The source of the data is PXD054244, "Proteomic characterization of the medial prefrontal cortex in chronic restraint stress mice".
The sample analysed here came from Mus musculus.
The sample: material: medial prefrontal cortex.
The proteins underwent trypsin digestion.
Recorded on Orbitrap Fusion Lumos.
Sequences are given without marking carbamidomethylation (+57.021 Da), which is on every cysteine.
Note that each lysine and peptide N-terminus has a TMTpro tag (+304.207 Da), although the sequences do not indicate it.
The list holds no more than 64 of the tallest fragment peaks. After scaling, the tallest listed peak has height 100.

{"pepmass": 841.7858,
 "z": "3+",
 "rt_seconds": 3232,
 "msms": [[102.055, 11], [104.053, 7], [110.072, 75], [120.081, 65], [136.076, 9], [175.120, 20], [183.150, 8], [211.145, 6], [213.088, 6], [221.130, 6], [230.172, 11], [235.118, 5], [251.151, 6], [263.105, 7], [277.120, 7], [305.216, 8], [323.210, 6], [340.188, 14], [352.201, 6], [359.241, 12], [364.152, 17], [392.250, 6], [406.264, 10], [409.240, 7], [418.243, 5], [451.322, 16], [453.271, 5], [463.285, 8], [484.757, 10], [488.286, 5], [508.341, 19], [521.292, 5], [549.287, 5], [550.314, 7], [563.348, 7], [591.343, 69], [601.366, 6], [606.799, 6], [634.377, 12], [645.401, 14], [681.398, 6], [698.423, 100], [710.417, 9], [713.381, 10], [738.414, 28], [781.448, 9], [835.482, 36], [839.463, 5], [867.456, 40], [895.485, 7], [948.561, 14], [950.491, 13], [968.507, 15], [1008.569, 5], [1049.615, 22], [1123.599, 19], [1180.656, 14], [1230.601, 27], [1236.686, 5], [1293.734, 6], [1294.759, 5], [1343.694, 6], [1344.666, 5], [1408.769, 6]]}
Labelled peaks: {"y6": 698.42, "H immonium": 110.07, "b3": 591.34, "F immonium": 120.08, "b5": 867.46, "y7": 835.48, "b4": 738.41, "b8": 1230.60, "y9": 1049.62, "y1": 175.12, "TFD internal": 364.15, "b6": 968.51, "PIE internal": 340.19, "y8": 948.56, "y10": 1180.66, "b6-H2O": 950.49, "y3": 359.24, "E immonium": 102.06, "b1": 406.26, "a4": 710.42, "PI-CO internal": 183.15, "tag ion": 305.22, "b2": 463.29, "FE internal": 277.12, "FD internal": 263.11, "M immonium": 104.05, "a3": 563.35, "y7-H2O 2+": 409.24, "b9": 1343.69, "y5": 601.37, "PI internal": 211.15, "y11": 1293.73, "LH internal": 251.15, "y12": 1408.77, "TLH internal": 352.20, "y6-NH3": 681.40, "HP internal": 235.12, "a5": 839.46, "y4": 488.29, "PIEI internal": 453.27, "y7 2+": 418.24}
Candidate: TGQFETFDLMTLHPIEIAR (confidence 99%)
PTMs: only the fixed ones
Formula: C108[13C]7H180N26[15N]2O33S
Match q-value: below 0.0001
Source protein: Son of sevenless homolog 2 (Sos2, Q02384)
Location: 767-785
Taxon: Mus musculus
Neutral mass: 2522.336 Da
Order not fixed by the main ion series: I17-A18